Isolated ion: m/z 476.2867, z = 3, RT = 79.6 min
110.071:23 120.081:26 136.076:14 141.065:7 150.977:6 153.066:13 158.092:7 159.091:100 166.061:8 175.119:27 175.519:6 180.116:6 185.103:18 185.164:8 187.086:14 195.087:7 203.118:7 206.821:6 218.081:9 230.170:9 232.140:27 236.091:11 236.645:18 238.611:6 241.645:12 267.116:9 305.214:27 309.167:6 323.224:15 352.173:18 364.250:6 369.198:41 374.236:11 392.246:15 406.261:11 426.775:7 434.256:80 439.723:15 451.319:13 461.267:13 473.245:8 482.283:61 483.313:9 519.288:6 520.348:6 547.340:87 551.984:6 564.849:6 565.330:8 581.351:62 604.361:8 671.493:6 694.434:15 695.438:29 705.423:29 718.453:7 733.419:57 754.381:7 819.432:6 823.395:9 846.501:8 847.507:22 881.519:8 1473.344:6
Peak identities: {"175.119": "y1 +R", "232.140": "y2 +G", "369.198": "y3 +H", "185.103": "y3²⁺", "482.283": "y4 +I", "241.645": "y4²⁺", "581.351": "y5 +V", "694.434": "y6 +L", "434.256": "b1 +[TMTpro]-E", "547.340": "b2 +L", "733.419": "b3 +W", "846.501": "b4 +L", "158.092": "y1-NH3", "352.173": "y3-NH3", "406.261": "a1", "705.423": "a3", "195.087": "int. HG", "110.071": "H immonium", "159.091": "W immonium", "305.214": "whole tag"}
Peptide: [TMTpro]-ELWLVIHGR (prob. 99%)
PTMs: a TMTpro tag on the N-terminus; Theoretical neutral mass: 1425.8417 Da; Precursor error: -2.4 ppm; Cleavages seen: 8 of 8; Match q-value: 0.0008; Protein match: Cytochrome b5 type B (CYB5B, O43169); Protein positions: 40-48; Measured neutral mass: 1425.838 Da

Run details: Sample source (organism): Homo sapiens. Digestion: trypsin. MS/MS on Orbitrap Exploris 480, fragmentation by HCD.